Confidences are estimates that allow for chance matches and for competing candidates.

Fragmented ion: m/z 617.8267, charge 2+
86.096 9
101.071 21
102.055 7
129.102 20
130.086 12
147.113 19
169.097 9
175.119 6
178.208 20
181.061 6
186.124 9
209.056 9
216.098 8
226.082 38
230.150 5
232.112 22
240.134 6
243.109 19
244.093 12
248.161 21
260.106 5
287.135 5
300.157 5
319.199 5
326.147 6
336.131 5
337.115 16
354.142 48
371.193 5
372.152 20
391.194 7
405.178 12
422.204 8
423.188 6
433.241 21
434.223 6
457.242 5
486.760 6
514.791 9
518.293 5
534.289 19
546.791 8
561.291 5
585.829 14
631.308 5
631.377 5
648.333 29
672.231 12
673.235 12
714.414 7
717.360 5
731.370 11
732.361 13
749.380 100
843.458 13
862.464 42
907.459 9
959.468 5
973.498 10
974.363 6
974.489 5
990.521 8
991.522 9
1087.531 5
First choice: no peptide assigned
Observed mass: 1233.639 Da

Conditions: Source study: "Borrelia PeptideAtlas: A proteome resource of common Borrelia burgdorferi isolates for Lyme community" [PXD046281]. Species: Borreliella burgdorferi. Recorded for this sample: run type: fraction series; strain: B31-5A4; extract: total proteome, high pH reversed-phase fractionation; fraction: fraction 4.